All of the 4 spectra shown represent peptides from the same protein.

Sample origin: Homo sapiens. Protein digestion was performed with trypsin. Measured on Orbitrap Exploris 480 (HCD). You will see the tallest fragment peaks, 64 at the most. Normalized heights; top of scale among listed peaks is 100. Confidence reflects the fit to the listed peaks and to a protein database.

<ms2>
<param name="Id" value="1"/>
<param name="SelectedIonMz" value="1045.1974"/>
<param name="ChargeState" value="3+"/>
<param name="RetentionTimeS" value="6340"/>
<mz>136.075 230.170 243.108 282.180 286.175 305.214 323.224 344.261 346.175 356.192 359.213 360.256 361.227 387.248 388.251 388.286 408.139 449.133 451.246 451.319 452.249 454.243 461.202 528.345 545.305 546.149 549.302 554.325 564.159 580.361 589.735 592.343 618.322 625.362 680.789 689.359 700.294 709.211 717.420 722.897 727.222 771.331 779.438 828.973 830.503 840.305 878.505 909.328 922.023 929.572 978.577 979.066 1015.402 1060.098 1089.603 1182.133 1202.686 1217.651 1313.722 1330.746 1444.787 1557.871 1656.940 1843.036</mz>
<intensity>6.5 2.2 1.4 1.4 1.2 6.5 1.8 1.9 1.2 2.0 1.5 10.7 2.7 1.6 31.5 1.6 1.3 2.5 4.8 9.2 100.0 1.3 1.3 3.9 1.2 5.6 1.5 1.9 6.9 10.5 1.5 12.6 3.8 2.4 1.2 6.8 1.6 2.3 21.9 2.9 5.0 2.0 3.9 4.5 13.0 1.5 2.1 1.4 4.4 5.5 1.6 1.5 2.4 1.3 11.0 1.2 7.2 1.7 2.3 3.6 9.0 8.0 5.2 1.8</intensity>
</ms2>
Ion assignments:
451.32: y1+ +K[TMTpro]
580.36: y2+ +E
717.42: y3+ +H
359.21: y3++
830.50: y4+ +L
929.57: y5+ +V
1089.60: y6+ +C[Carbamidomethyl]
545.31: y6++
1202.69: y7+ +L
1330.75: y8+ +Q
1444.79: y9+ +N
722.90: y9++
1557.87: y10+ +L
779.44: y10++
1656.94: y11+ +V
828.97: y11++
878.51: y12++ +V
1843.04: y13+ +S
922.02: y13++
1060.10: y15++ +YL
1182.13: y17++ +ED
1217.65: y18++ +A
452.25: b1+ +[TMTpro]-M[Oxidation]
549.30: b2+ +P
700.29: b3+ +C[Trioxidation]
771.33: b4+ +A
1015.40: b6+ +ED
1313.72: y8-NH3+
243.11: int NQ
286.18: int SVV
356.19: int LNQ
408.14: int EDY
449.13: int PC[Trioxidation]AE
564.16: int PC[Trioxidation]AED
727.22: int PC[Trioxidation]AEDY
136.08: Imm-Y
305.21: cleaved tag
Shortlist:
- [TMTpro]-M[Oxidation]PC[Trioxidation]AEDYLSVVLNQLC[Carbamidomethyl]VLHEK[TMTpro]: 0.85

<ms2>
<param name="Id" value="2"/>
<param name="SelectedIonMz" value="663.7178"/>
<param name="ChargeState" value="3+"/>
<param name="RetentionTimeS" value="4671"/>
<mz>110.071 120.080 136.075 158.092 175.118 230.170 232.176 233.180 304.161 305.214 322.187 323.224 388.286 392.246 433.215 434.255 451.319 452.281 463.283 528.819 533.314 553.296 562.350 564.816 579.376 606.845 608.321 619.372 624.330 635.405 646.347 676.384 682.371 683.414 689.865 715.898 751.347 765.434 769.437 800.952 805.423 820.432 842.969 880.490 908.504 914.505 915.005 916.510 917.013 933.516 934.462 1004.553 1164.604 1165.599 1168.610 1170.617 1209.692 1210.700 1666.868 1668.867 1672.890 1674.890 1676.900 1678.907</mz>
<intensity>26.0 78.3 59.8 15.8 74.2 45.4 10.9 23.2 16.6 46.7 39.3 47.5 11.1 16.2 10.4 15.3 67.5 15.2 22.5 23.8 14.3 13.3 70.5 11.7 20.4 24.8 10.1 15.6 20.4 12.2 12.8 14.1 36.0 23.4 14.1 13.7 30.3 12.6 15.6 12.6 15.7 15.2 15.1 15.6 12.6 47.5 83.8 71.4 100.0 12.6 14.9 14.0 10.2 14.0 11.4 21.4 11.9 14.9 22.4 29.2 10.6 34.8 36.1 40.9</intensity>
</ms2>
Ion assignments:
175.12: y1+ +R
820.43: y7+
933.52: y8+ +L
683.41: y9++ +K[TMTpro]
769.44: y11++ +GD
452.28: b1+ +[TMTpro]-F
624.33: b3+ +GD
528.82: b4++ +K[TMTpro]
715.90: b7++ +LC[Carbamidomethyl]T
765.43: b8++ +V
800.95: b9++ +A
158.09: y1-NH3+
842.97: b10-NH3++
120.08: Imm-F
305.21: cleaved tag
Shortlist:
- [TMTpro]-FGDK[TMTpro]LC[Carbamidomethyl]TVATLR: 0.99

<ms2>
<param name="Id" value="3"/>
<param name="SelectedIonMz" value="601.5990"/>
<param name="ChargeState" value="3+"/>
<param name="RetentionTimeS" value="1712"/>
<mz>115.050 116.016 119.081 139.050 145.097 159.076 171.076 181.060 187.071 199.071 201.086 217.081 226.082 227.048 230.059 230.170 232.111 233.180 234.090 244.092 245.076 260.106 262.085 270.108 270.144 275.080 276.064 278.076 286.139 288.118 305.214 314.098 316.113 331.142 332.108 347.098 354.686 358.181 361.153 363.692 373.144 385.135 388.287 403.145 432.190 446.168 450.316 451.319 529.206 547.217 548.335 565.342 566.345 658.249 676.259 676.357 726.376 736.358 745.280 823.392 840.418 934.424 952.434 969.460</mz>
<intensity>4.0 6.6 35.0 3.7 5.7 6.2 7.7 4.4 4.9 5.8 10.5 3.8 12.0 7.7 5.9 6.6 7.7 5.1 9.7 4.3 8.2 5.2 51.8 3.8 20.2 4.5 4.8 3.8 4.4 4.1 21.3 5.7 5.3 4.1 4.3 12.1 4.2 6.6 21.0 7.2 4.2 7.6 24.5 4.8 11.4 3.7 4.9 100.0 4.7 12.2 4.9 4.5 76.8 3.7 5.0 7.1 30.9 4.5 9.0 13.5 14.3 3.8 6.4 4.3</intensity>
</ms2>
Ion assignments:
451.32: y1+ +K[TMTpro]
566.35: y2+ +D
726.38: y3+ +C[Carbamidomethyl]
363.69: y3++
840.42: y4+ +N
969.46: y5+ +E
262.09: b2+ +TC[Carbamidomethyl]
361.15: b3+ +V
432.19: b4+ +A
547.22: b5+ +D
676.26: b6+ +E
548.34: y2-H2O+
354.69: y3-H2O++
823.39: y4-NH3+
952.43: y5-NH3+
529.21: b5-H2O+
658.25: b6-H2O+
745.28: b7-H2O+
234.09: a2+
159.08: int SA
187.07: int AD
199.07: int ES-H2O
201.09: int AE
217.08: int ES
226.08: int EN-H2O
232.11: int C[Carbamidomethyl]V-CO
244.09: int EN
245.08: int DE
260.11: int C[Carbamidomethyl]V
270.11: int ESA-H2O
275.08: int NC[Carbamidomethyl]
276.06: int C[Carbamidomethyl]D
286.14: int VAD
288.12: int ESA
314.10: int DES-H2O
316.11: int ADE
331.14: int C[Carbamidomethyl]VA
332.11: int DES
403.15: int ADES
446.17: int C[Carbamidomethyl]VAD
305.21: cleaved tag
Shortlist:
- TC[Carbamidomethyl]VADESAENC[Carbamidomethyl]DK[TMTpro]: 0.99

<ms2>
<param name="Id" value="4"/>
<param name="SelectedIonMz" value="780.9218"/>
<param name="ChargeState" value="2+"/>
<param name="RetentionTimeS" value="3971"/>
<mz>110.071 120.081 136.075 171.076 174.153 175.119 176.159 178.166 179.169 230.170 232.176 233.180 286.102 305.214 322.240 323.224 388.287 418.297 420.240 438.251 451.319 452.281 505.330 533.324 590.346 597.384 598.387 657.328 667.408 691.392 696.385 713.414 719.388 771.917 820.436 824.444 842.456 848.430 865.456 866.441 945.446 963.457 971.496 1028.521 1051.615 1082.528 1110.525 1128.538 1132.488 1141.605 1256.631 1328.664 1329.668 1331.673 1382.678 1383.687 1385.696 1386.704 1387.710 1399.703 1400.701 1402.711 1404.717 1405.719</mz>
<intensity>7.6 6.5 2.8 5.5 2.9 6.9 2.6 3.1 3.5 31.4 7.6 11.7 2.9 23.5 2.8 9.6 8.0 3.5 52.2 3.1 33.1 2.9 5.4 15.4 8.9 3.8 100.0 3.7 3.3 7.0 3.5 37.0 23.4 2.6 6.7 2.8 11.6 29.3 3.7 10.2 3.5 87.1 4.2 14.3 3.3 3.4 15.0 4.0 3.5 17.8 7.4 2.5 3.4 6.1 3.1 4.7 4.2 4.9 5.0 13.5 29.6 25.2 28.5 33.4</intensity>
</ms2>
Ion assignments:
451.32: y1+ +K[TMTpro]
598.39: y2+ +F
713.41: y3+ +N[Deamidated]
842.46: y4+ +E
971.50: y5+ +E
1028.52: y6+ +G
1141.61: y7+ +L
420.24: b1+ +[TMTpro]-D
533.32: b2+ +L
590.35: b3+ +G
719.39: b4+ +E
848.43: b5+ +E
963.46: b6+ +N[Deamidated]
1110.53: b7+ +F
696.39: y3-NH3+
824.44: y4-H2O+
945.45: b6-H2O+
505.33: a2+
691.39: a4+
820.44: a5+
1082.53: a7+
771.92: parent-H2O++
120.08: Imm-F
305.21: cleaved tag
Shortlist:
- [TMTpro]-DLGEEN[Deamidated]FK[TMTpro]: 0.99

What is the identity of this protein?
Albumin (ALB, P02768).

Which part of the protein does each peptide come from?
DLGEENFK (37-44), TCVADESAENCDK (76-88), FGDKLCTVATLR (94-105), MPCAEDYLSVVLNQLCVLHEK (470-490).

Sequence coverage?
9% of the sequence (54 out of 609 residues).